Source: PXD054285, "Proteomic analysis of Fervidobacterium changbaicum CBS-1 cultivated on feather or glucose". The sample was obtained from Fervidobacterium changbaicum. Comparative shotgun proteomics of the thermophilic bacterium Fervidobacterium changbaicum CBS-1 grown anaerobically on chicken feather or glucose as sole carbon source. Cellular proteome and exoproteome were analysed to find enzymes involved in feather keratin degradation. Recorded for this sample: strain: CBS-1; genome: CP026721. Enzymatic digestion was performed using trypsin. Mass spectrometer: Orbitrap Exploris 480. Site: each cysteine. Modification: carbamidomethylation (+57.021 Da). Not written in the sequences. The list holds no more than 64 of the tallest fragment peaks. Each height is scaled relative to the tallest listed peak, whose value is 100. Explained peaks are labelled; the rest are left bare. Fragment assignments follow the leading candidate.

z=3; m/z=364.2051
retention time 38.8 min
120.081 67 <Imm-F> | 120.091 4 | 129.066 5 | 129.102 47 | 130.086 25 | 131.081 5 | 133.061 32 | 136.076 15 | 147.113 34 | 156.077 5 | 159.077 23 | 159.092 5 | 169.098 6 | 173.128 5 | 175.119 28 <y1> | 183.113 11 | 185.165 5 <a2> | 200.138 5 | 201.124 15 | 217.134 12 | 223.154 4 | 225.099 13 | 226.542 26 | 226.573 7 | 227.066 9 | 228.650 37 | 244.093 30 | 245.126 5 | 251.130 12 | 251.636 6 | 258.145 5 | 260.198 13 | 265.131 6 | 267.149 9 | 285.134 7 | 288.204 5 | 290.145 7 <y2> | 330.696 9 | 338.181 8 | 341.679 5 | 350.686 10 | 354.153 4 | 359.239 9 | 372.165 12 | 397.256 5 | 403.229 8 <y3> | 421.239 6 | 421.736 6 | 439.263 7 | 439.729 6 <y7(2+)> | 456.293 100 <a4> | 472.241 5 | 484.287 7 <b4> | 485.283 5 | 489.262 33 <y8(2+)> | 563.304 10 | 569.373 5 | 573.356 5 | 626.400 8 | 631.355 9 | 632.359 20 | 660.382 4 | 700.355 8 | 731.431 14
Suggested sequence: LVRDGFLDR
Match probability: 99%
Close rivals: n/a
PTMs: none
Monoisotopic mass: 1089.5931 Da
Share of listed intensity explained: 30%
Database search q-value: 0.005
From protein: MarR family transcriptional regulator (CBS1_02130, A0ABX5QQG9)
Position in protein: 84-92
Precursor neutral mass: 1089.593 Da